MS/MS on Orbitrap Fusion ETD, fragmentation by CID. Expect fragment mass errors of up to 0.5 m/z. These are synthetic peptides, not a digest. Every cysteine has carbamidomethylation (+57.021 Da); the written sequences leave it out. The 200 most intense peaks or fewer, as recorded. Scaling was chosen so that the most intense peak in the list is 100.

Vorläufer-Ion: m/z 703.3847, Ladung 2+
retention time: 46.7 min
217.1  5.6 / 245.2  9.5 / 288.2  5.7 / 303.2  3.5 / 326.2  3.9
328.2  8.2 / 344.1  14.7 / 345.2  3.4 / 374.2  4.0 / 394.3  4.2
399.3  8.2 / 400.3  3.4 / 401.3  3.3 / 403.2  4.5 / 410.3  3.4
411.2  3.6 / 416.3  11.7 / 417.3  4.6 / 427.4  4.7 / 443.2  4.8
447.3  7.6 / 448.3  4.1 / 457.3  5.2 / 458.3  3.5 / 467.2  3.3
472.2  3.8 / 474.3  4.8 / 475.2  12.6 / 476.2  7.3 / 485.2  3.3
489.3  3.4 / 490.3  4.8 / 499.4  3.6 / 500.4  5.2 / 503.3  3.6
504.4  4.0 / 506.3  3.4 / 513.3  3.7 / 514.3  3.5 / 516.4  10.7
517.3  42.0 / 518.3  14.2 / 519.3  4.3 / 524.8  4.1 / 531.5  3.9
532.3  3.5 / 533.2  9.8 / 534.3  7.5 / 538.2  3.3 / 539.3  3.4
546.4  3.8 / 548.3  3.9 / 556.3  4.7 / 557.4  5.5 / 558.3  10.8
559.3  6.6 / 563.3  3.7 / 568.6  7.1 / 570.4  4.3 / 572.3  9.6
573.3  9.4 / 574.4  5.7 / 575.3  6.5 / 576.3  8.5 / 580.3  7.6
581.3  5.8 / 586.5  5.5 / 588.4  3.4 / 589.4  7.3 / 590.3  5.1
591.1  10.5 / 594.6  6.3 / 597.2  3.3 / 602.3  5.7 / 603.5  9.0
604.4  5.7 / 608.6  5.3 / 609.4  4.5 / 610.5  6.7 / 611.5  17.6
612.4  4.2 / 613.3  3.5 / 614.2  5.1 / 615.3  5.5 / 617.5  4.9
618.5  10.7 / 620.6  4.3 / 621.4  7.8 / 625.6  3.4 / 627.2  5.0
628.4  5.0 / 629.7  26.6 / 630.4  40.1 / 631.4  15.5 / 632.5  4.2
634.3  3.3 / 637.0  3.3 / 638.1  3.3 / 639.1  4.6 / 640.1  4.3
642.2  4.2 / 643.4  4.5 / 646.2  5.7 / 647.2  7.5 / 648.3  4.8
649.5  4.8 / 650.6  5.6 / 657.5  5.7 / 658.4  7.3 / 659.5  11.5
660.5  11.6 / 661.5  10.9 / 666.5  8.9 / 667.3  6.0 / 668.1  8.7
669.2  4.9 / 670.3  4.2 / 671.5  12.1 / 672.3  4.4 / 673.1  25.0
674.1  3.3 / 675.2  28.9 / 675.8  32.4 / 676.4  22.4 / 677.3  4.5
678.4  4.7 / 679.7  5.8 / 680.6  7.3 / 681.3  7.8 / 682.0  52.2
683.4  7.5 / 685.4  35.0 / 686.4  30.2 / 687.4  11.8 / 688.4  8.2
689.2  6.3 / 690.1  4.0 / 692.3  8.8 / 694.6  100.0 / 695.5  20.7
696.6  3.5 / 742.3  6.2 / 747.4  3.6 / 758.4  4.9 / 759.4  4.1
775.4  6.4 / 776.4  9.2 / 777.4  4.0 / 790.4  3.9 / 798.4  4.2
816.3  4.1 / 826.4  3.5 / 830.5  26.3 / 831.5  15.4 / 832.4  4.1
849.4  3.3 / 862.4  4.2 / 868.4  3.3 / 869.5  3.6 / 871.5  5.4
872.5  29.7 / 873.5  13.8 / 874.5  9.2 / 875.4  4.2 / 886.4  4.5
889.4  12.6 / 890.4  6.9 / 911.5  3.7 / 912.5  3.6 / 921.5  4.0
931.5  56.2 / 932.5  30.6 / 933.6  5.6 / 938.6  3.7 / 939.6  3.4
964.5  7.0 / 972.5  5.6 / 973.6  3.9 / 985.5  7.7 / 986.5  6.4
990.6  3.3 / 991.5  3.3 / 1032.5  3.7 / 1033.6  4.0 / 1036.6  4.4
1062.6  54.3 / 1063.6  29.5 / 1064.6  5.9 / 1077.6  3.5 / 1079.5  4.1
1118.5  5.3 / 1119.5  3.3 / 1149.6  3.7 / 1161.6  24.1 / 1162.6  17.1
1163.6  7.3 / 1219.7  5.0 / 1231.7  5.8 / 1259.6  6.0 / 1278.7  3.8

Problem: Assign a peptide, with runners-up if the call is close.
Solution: FPVMTEAITQIR (secure)

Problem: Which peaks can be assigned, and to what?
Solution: p-H2O 2+ = 694.6, y8 = 931.5, y9 = 1062.6, y4 = 517.3, y5 = 630.4, y8 M+1 = 932.5, y9 M+1 = 1063.6, y7 = 830.5, y10 = 1161.6, y10 M+1 = 1162.6, y5 M+1 = 631.4, y7 M+1 = 831.5, b3 = 344.1, y4 M+1 = 518.3, b4 = 475.2, b8 = 889.4, y3 = 416.3, b5-H2O = 558.3, b2 = 245.2, b7 = 776.4, b5 = 576.3, y3-NH3 = 399.3, y6-H2O = 683.4, b8 M+1 = 890.4, b11 = 1231.7, y2 = 288.2, a2 = 217.1, b9-H2O = 972.5, b10 = 1118.5, y3 M+1 = 417.3, b7 M+1 = 777.4, a5 = 548.3, b3-H2O = 326.2, b9-H2O M+1 = 973.6, b9 = 990.6, b10 M+1 = 1119.5